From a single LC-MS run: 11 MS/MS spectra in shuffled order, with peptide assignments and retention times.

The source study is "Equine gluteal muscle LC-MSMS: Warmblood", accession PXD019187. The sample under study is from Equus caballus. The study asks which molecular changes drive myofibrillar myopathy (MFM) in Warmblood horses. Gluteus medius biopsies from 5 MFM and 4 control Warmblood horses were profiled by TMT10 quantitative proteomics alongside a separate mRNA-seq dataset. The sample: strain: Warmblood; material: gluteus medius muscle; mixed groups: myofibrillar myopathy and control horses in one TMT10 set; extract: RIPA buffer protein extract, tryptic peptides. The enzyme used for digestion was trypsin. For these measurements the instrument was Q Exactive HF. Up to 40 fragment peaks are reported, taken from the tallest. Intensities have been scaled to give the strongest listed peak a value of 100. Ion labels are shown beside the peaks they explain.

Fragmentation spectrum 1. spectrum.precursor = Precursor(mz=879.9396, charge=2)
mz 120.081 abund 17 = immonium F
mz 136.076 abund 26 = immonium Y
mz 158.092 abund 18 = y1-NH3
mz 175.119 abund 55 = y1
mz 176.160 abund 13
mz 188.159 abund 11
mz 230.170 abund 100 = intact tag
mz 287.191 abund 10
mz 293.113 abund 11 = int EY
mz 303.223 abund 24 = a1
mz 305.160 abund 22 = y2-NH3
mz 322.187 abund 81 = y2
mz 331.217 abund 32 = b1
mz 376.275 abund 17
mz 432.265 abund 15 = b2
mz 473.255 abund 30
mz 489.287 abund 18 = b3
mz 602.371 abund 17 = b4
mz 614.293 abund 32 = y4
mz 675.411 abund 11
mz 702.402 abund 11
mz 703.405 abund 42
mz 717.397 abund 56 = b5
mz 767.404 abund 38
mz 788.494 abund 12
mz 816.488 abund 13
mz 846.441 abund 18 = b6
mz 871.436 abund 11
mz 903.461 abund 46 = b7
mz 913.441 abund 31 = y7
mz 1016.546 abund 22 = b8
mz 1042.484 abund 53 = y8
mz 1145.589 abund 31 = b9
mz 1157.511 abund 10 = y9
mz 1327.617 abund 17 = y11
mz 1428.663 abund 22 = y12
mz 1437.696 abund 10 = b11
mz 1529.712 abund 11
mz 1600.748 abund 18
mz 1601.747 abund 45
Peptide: (tmt)-TTGLDEGIEYEFR (confident)
tR = 71.0 min

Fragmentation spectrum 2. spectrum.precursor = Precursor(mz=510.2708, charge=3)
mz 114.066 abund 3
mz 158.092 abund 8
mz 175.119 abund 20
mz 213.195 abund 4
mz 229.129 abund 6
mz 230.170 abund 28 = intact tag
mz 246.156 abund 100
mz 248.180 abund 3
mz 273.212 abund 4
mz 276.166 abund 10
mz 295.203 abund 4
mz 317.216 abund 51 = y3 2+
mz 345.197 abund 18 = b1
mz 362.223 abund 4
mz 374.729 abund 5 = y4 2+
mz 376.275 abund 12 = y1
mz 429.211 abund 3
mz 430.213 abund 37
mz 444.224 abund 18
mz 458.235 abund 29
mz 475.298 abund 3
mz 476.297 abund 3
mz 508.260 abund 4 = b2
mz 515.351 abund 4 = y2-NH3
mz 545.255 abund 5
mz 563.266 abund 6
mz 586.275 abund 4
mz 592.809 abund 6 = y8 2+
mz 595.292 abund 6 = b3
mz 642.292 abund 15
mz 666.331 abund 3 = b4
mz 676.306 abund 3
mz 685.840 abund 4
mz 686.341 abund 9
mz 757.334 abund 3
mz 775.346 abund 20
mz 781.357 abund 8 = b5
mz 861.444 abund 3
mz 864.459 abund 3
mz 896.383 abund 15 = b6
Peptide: (tmt)-DYSADDTRK(tmt) (confident)
tR = 32.3 min

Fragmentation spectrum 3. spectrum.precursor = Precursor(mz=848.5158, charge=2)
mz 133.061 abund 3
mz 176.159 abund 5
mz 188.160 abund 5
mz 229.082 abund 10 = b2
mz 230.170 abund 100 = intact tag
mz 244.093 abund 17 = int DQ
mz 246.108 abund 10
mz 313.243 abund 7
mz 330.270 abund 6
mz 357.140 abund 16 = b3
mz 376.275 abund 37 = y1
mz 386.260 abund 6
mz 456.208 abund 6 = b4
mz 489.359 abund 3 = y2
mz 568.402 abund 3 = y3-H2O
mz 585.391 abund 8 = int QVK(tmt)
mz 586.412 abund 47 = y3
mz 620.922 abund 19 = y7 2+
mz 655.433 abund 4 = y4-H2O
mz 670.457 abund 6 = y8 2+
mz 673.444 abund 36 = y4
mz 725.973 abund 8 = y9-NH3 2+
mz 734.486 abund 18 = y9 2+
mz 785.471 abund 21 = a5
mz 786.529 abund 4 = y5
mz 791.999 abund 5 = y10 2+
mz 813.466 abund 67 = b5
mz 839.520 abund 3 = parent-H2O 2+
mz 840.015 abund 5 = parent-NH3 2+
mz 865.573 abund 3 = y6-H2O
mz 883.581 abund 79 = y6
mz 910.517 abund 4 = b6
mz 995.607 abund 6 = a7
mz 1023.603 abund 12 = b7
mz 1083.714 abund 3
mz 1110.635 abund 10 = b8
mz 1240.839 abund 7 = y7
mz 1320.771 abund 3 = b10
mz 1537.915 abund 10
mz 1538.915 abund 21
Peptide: (ac)-ADQVK(tmt)PISPLK(tmt) (confident)
tR = 59.9 min

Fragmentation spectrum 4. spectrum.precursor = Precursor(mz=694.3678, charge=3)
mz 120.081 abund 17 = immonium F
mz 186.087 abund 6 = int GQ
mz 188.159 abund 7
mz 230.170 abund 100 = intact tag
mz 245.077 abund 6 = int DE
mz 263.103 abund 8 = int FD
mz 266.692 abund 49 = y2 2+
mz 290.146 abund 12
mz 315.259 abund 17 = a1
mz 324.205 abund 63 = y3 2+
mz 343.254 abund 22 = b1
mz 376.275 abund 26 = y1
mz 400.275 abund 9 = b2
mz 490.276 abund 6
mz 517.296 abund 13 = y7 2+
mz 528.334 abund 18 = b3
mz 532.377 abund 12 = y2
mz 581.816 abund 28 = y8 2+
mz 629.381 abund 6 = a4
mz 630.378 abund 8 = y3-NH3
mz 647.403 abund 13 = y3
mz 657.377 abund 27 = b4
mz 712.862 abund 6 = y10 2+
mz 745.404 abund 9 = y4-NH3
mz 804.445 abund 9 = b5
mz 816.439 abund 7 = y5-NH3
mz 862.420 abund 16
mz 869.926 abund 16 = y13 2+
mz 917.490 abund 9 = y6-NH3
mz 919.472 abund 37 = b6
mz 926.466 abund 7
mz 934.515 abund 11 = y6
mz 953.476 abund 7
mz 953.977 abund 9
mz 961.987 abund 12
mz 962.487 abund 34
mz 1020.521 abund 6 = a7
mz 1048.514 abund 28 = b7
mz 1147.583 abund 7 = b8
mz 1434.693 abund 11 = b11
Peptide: (tmt)-LGQEFDEVTADDRK(tmt) (confident)
tR = 62.0 min

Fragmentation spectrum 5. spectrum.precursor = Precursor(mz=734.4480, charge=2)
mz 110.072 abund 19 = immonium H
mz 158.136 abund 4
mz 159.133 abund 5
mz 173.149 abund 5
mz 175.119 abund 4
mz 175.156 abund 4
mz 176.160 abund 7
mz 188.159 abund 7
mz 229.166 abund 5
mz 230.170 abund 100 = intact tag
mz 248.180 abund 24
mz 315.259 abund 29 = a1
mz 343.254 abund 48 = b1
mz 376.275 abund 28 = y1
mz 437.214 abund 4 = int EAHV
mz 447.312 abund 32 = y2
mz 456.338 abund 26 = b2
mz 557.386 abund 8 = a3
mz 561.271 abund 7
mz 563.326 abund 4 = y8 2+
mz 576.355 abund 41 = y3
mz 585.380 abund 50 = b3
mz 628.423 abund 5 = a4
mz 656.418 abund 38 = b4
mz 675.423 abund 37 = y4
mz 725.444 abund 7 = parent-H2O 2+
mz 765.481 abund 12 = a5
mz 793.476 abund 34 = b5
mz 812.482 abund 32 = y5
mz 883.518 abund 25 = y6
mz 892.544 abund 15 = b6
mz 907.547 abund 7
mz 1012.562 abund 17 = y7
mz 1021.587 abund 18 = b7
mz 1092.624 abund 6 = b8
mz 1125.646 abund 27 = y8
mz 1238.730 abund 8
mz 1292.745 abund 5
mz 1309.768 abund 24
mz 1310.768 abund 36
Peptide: (tmt)-ILEAHVEAK(tmt) (confident)
tR = 47.1 min

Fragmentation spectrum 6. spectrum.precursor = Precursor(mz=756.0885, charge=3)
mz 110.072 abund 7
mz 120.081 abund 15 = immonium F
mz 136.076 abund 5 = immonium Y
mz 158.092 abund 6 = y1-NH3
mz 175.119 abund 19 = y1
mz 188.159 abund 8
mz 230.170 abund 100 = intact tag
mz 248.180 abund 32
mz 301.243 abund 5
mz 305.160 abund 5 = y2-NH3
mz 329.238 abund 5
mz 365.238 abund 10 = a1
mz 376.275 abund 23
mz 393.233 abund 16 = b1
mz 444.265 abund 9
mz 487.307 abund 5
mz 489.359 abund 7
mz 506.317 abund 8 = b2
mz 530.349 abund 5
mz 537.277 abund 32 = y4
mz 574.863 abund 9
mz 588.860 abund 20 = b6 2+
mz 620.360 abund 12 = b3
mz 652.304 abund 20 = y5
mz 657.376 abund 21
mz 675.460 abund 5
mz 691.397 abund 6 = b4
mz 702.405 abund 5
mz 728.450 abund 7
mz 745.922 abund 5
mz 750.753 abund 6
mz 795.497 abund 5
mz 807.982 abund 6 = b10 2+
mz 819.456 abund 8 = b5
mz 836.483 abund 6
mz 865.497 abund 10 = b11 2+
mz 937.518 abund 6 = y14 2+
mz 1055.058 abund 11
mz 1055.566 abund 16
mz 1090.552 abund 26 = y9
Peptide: (tmt)-YLNAQK(tmt)PLLDDSQFR (confident)
tR = 66.6 min

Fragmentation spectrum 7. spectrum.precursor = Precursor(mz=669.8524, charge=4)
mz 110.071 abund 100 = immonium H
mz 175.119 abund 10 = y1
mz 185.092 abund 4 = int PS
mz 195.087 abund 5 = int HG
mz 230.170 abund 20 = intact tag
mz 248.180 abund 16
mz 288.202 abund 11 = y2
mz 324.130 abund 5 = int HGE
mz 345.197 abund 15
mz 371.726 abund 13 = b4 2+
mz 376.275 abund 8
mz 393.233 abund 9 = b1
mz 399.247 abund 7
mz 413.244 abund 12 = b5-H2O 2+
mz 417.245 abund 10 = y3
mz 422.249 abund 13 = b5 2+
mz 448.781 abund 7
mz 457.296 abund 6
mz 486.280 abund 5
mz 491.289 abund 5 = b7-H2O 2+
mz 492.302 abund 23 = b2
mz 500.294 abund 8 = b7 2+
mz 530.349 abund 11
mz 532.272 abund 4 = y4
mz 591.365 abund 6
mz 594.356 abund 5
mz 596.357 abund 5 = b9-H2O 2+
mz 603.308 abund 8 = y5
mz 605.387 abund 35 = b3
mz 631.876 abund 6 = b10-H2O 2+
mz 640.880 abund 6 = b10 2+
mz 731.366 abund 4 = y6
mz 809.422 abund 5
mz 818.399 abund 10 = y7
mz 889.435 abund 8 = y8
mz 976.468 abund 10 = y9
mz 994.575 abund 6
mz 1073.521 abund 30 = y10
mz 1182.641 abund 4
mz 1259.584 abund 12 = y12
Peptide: (tmt)-YVIHTVGPIAHGEPSASQADELR (confident)
tR = 53.2 min

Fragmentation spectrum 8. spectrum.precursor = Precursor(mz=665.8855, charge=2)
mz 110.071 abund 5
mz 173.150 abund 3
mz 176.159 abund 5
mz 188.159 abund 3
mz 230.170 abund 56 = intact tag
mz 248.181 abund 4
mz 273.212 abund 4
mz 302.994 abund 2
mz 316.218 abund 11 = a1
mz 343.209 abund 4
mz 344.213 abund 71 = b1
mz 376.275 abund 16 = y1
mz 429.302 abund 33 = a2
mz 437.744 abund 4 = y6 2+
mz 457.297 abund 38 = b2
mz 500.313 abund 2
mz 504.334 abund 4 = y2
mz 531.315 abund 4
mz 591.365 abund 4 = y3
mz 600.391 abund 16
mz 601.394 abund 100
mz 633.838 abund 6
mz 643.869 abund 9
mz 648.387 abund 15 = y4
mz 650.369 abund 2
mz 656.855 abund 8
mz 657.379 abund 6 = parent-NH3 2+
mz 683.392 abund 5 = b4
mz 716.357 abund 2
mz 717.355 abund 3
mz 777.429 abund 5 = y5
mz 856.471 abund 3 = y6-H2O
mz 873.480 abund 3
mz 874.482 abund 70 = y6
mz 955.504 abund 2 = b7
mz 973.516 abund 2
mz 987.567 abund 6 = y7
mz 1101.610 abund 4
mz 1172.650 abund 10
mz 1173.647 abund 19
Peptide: (tmt)-NIPEGSQK(tmt) (confident)
tR = 36.0 min

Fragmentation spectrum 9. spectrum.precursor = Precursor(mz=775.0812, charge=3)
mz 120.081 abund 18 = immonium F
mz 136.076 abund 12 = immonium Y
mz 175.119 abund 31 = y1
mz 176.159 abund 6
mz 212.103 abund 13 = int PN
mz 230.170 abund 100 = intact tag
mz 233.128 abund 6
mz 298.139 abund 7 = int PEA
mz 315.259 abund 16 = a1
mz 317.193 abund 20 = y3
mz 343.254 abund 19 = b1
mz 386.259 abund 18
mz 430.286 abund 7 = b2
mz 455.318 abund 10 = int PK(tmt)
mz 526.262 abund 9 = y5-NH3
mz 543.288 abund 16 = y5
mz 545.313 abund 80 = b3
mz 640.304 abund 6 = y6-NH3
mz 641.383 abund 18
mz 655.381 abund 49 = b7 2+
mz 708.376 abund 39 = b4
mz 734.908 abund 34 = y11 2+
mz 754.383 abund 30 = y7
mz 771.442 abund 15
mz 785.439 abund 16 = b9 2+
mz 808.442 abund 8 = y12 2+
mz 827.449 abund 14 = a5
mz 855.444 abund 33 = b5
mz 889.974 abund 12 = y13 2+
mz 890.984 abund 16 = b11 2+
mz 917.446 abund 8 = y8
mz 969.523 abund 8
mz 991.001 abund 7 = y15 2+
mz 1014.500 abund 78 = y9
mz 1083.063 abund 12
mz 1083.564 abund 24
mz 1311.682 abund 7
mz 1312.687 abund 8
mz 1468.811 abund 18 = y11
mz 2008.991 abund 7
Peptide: (tmt)-LSDYFPK(tmt)PYPNPEAAR (confident)
tR = 69.5 min

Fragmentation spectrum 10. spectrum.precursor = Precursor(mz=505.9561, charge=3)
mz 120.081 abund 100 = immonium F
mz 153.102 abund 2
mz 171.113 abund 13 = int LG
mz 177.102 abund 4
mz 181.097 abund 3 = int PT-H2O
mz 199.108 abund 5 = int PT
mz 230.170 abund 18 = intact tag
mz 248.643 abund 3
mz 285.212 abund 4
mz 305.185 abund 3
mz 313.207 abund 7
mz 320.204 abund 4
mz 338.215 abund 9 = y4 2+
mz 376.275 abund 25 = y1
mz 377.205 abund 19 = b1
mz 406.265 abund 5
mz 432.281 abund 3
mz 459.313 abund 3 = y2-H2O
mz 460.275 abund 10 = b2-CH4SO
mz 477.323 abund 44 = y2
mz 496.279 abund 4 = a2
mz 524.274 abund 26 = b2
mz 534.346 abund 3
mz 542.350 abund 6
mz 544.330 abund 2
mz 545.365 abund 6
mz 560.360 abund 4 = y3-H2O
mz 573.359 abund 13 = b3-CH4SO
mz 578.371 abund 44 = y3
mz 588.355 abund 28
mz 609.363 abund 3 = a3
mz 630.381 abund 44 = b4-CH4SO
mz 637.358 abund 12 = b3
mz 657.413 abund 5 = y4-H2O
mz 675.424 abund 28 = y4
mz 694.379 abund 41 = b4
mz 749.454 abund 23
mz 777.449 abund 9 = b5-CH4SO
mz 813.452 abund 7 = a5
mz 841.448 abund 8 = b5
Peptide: (tmt)-M(ox)FLGFPTTK(tmt) (confident)
tR = 73.0 min

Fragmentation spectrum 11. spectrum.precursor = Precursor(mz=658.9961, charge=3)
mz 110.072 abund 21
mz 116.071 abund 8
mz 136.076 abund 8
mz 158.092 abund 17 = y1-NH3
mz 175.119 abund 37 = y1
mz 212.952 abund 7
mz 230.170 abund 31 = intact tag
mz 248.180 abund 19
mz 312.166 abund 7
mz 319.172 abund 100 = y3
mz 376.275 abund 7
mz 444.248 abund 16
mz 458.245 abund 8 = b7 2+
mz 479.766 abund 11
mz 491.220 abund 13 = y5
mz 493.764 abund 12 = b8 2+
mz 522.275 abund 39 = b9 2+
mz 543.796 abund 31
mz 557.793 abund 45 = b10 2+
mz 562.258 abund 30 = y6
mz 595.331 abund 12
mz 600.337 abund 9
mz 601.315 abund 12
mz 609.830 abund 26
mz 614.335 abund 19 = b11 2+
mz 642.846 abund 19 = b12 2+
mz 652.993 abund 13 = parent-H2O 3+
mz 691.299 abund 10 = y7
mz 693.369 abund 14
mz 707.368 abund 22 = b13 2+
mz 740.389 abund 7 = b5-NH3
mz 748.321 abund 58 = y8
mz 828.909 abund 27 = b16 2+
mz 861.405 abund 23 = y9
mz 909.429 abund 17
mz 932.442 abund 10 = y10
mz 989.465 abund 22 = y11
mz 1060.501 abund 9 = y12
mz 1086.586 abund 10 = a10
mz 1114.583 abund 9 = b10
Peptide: (tmt)-GREGQGTAGALGEAGDGSR (confident)
tR = 30.4 min